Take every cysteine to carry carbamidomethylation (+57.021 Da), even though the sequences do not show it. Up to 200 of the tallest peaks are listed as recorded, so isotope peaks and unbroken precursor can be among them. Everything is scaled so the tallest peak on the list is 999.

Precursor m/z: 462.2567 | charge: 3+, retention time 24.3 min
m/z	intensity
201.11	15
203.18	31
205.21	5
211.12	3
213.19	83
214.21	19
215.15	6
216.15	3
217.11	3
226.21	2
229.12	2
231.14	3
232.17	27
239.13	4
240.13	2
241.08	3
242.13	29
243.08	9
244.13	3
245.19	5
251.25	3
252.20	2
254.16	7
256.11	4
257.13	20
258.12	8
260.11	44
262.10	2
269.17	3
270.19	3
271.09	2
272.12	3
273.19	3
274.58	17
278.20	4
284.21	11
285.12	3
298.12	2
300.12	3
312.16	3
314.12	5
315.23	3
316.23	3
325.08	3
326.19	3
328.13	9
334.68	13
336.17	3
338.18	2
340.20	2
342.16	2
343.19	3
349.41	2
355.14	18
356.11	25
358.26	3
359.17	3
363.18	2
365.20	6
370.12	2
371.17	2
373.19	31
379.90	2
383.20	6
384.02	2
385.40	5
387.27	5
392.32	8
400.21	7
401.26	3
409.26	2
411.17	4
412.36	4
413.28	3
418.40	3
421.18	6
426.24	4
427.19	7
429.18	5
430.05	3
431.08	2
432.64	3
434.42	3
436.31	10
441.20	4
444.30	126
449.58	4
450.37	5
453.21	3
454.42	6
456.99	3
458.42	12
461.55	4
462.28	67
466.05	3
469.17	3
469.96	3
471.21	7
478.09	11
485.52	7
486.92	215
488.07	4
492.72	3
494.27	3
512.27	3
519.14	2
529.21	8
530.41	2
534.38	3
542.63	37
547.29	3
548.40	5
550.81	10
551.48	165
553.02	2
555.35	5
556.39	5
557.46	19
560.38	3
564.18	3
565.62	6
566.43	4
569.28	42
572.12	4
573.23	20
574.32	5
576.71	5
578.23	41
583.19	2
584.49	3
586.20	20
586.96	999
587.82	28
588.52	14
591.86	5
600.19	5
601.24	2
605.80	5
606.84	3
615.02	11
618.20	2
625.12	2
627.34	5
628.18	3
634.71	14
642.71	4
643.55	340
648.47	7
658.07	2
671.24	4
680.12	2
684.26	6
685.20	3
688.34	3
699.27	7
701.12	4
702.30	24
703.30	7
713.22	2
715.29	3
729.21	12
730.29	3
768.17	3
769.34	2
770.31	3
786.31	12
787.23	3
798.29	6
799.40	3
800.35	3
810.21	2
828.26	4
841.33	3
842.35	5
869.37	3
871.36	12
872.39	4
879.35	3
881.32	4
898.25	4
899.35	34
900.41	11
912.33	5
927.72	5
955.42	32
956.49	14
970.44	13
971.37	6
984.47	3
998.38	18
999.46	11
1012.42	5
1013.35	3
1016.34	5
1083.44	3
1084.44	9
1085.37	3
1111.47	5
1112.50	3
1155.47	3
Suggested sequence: VLAEGGREEGIVR
Chance of being right: 0.50
Runners-up: VLAEGGREEGLVR 0.50
The I/L forms fit the peaks equally well.
Measured neutral mass: 1383.748 Da
Fragment assignments, assuming the first:
- 444.30: y4
- 702.30: y6 +EE
- 486.92: y9²⁺ +GGR
- 551.48: y10²⁺ +E
- 586.96: y11²⁺ +A
- 643.55: y12²⁺ +L
- 213.19: b2 +VL
- 955.42: y9-NH3
- 703.30: y6 13C
- 956.49: y9-NH3 13C

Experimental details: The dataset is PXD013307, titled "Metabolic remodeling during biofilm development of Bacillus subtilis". The sample is from Bacillus subtilis subsp. subtilis NCIB 3610 = ATCC 6051 = DSM 10. Time-resolved study of metabolic remodeling during pellicle biofilm development in Bacillus subtilis, combining metabolomics, transcriptomics and proteomics. Biofilm cells were sampled at time points from 8 to 32 hours of growth; these runs are proteomic analyses of late biofilm time points. Sample details: strain: NCIB 3610; material: pellicle biofilm cells; time: 28 h. Peptides were produced with trypsin as the protease. Fragmentation type: HCD. Fragment m/z values are accurate only to about 0.5.